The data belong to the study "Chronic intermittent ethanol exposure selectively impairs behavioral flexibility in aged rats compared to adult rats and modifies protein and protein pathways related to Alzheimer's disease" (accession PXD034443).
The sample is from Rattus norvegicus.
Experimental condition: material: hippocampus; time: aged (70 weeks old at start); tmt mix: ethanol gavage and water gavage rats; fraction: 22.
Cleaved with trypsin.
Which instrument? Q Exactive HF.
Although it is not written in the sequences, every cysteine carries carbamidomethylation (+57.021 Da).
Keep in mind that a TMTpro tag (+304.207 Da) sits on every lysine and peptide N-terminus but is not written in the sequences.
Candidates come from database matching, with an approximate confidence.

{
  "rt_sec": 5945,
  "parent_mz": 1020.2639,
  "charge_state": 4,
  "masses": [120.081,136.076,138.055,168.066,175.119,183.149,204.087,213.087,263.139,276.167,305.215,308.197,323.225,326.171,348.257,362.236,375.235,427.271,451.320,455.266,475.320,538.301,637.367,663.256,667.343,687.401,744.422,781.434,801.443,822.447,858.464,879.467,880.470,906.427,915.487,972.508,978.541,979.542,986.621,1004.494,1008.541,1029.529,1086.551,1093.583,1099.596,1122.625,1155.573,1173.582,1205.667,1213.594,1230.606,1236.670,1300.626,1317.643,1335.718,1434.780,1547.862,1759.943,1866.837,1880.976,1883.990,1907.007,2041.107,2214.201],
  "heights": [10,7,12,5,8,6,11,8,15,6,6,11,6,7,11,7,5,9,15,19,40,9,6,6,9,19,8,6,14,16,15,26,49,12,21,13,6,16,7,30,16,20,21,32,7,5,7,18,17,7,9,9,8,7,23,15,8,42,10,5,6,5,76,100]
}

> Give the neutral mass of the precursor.
Mass (neutral) 4077.026 Da, computed as (m/z − 1.00728) × 4.

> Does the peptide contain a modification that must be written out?
Yes. To report: deamidation on N4.

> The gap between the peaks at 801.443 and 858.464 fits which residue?
The peaks are 57.021 apart, matching glycine (G) with residue mass 57.021.

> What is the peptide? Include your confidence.
* GLPN(deam)GGGGGGGSGSSSSSAEPPLFPDIVELNVGGQVYVTR: fairly high

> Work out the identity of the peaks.
175.119  y1
276.167  y2
375.235  y3
538.301  y4
637.367  y5
822.447  y7
879.467  y8
978.541  y9
1205.667  y11
362.236  b1
475.320  b2
687.401  b4
744.422  b5
801.443  b6
858.464  b7
915.487  b8
972.508  b9
1029.529  b10
1086.551  b11
1173.582  b12
1230.606  b13
1317.643  b14
1155.573  b12-H2O
308.197  internal PPL
326.171  internal LPN(deam)
455.266  internal PPLF
667.343  internal PPLFPD
120.081  immonium F
136.076  immonium Y
305.215  tag ion

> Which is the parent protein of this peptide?
Potassium channel tetramerization domain containing 12 (Kctd12, A0A8I5Y7I2), residues 9 to 48.

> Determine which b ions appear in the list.
b1, b2, b4, b5, b6, b7, b8, b9, b10, b11, b12, b13 and b14.

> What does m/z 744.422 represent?
m/z: 744.422 | Ion: b5 | Description: the first 5 residues (GLPNG), charge 1+